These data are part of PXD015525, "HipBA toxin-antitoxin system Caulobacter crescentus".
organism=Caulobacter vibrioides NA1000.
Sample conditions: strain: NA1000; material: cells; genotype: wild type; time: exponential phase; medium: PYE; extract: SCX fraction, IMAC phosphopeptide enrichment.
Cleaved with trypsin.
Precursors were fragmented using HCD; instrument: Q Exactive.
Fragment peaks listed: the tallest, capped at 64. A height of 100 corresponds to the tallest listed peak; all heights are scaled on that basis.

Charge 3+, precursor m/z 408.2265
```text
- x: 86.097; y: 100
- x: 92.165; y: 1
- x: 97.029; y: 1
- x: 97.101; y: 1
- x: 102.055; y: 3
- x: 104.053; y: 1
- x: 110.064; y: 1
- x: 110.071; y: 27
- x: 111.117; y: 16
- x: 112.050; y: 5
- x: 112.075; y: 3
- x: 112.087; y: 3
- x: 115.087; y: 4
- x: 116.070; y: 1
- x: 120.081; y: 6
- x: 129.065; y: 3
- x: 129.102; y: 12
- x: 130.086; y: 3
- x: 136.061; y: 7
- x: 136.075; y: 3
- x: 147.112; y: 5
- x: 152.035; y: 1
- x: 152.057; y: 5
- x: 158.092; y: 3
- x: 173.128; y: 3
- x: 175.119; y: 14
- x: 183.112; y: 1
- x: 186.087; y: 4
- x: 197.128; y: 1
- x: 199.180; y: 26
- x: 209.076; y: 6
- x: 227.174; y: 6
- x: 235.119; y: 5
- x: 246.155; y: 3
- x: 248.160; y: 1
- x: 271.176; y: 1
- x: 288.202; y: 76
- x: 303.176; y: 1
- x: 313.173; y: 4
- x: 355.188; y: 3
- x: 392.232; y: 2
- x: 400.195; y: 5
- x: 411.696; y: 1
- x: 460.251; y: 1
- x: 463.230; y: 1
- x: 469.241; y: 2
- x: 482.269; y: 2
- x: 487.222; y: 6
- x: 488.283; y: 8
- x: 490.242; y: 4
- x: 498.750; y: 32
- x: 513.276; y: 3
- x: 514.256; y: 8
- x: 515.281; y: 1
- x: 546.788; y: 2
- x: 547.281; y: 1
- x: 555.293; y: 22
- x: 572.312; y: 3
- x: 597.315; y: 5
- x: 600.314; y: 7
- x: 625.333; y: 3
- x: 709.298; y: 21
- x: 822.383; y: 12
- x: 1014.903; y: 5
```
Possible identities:
1. ILAGRDHGDLR, probability 0.99
Monoisotopic mass: 1221.6578 Da
Mass error: -0.1 ppm
Explained intensity: 62%
Species: Caulobacter vibrioides
Neutral mass: 1221.658 Da
What each peak is: imm(L/I) = 86.10 | imm(H) = 110.07 | imm(R-NH3) = 112.09 | internal AG = 129.07 | y1-NH3 = 158.09 | y1 = 175.12 | a2 = 199.18 | b2 = 227.17 | y2-NH3 = 271.18 | y2 = 288.20 | internal AGRD = 400.20 | y4 = 460.25 | y8^2 = 463.23 | y9-NH3^2 = 490.24 | y9^2 = 498.75 | y10^2 = 555.29 | y5 = 597.32